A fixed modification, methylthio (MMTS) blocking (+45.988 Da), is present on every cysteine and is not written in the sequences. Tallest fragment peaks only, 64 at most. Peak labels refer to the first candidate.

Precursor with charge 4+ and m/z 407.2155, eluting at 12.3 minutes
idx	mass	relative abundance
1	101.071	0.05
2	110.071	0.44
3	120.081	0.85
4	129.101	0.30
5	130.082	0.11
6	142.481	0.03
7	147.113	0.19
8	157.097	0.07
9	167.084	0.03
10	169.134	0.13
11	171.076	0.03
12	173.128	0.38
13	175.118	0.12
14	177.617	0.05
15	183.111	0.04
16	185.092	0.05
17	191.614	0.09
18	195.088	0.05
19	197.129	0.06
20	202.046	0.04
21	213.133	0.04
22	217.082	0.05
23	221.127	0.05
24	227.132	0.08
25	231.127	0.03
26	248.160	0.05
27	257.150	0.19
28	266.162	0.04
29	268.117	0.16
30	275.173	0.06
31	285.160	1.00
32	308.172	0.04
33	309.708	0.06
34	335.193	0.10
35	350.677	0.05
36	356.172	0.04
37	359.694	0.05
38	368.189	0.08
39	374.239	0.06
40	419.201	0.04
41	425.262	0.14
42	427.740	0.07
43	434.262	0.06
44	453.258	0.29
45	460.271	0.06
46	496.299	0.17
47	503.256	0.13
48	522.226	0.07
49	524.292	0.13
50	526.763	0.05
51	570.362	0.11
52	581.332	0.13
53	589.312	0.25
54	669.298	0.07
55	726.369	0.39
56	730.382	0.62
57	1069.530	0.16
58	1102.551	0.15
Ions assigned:
Imm-F	120.081
Imm-H	110.071
y14-H2O²⁺	726.369
y1-H2O	129.101
b4	453.258
y1	147.113
a5	496.299
y10	1102.551
a4	425.262
y5	581.332
y9²⁺	503.256
b5	524.292
y3	335.193
b3²⁺	191.614
y10³⁺	368.189
b4²⁺	227.132
internal-PSEAHF	669.298
y4	434.262
Imm-Q	101.071
y6²⁺	359.694
y2	248.160
internal-AHF	356.172
Peptide: RQPAAPSEAHFVSTK, firm, 99%
Modified residues: none | Elemental formula: C71H112N22O22 | Precursor mass error: +0.5 ppm | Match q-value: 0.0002

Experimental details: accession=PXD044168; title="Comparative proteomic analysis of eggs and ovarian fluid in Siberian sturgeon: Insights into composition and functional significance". organism=Acipenser baerii. The digest was prepared with trypsin. Instrument used: Orbitrap Exploris 480.